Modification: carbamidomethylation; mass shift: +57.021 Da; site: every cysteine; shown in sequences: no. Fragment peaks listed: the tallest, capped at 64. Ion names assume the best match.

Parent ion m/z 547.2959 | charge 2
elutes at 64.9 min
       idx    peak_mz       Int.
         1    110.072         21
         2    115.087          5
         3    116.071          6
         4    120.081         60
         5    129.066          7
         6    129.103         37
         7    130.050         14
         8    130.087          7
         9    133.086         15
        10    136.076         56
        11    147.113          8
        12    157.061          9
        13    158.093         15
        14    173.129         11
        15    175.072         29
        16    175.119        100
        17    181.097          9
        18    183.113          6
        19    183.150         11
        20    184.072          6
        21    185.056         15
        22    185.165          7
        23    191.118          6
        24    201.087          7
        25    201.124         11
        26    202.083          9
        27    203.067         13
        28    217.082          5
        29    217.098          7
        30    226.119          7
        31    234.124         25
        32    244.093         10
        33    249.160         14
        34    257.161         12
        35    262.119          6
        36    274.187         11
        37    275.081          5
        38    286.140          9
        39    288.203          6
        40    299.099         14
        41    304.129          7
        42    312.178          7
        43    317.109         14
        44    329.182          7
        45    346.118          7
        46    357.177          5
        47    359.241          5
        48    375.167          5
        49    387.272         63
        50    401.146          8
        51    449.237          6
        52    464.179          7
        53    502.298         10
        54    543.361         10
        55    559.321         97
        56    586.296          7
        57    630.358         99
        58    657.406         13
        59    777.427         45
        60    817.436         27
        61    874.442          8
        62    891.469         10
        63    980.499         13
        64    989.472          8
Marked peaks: 175.119 is y1 +R; 288.203 is y2 +L; 359.241 is y3 +A; 543.361 is y5 +AL; 657.406 is y6 +N; 817.436 is y7 +C; 980.499 is y8 +Y; 158.093 is y1-17; 249.160 is a2; 346.118 is CNA internal; 136.076 is imm(Y)
Peptide call: IYCNALALR
Conf.: near certain
Other contenders: -
Formula: C48H80N14O13S; Calculated monoisotopic mass: 1092.5750 Da; Precursor error: +2.1 ppm; Intensity explained: 24%; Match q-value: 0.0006; Protein: DIS3-like exonuclease 2 (Dis3l2, Q8CI75); Protein positions: 793-801; Protein's organism: Mus musculus

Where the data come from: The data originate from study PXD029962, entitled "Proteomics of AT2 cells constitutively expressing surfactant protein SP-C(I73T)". Sampled organism(s): Mus musculus. The digesting enzyme was trypsin. Tandem mass spectra were obtained on Q Exactive HF by means of HCD fragmentation.